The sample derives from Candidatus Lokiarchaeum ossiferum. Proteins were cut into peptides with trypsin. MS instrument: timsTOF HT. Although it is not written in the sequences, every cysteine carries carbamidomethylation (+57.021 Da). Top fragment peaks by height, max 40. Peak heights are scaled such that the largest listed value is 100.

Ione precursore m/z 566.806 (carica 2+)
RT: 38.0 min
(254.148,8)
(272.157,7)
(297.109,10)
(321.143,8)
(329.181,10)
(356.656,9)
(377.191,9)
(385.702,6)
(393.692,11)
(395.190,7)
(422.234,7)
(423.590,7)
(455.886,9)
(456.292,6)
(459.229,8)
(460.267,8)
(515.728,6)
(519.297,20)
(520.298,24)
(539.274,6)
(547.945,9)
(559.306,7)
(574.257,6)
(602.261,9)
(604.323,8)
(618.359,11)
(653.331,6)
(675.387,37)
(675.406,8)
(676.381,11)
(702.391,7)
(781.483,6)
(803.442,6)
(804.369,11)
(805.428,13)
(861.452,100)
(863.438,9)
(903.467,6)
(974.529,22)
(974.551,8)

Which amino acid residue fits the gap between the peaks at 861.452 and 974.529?
The gap amounts to 113.077; the matching residue is leucine or isoleucine (L/I) at residue mass 113.084.

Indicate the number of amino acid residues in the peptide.
A total of 12 residues.

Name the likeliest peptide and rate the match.
SALGEGVGMAIK (very strong)

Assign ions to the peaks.
254.15 is b3-H2O, 272.16 is b3, 329.18 is b4, 519.30 is y5, 618.36 is y6, 653.33 is b8-H2O, 675.39 is y7, 861.45 is y9, 974.53 is y10

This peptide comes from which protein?
VWFA domain-containing protein (NEF87_003043, A0ABY6HTT0), residues 75 to 86.

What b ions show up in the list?
b3 and b4.